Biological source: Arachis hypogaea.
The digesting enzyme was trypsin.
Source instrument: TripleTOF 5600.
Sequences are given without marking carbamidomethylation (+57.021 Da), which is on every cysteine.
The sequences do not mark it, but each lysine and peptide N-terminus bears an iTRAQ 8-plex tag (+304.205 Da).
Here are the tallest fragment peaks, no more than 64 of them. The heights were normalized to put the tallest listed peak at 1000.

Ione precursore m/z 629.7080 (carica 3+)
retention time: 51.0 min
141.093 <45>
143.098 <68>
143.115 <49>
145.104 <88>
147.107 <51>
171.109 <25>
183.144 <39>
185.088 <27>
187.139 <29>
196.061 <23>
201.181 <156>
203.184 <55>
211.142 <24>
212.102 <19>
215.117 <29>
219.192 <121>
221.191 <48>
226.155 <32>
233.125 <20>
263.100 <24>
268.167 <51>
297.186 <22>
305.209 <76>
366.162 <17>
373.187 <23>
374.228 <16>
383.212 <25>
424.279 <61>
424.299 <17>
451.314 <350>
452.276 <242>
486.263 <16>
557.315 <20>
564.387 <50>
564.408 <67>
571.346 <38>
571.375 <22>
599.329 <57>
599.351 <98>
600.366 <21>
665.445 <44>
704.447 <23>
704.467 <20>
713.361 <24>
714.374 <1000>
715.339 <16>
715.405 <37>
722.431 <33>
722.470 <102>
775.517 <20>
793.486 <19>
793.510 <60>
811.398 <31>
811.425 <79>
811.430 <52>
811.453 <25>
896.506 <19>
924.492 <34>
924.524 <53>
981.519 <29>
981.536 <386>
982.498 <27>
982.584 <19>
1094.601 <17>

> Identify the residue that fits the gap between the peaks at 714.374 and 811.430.
Subtraction gives 97.056, which matches the residue mass of proline (P) (97.053).

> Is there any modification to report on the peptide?
No reportable modification.

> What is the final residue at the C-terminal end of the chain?
K, lysine.

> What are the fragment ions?
* 211.142 = int PL
* 263.100 = int FD
* 268.167 = int PLG
* 424.279 = a1+
* 451.314 = y1+
* 452.276 = b1+
* 564.408 = y2+
* 571.346 = a2+
* 599.351 = b2+
* 665.445 = y3+
* 704.467 = y4-H2O+
* 714.374 = b3+
* 722.470 = y4+
* 793.510 = y5+
* 811.430 = b4+
* 924.524 = b5+
* 981.536 = b6+
* 1094.601 = b7+

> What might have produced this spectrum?
FFDPLGLAGTIK
P(correct): 99%

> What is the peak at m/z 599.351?
What appears at m/z 599.351 is b2+, namely the first 2 residues (FF), charge 1+.

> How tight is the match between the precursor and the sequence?
Calculated m/z: 629.7115; error: -5.6 ppm.

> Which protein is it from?
Chlorophyll a-b binding protein, chloroplastic (Ahy_B10g101278, A0A444WZ23), residues 199 to 210.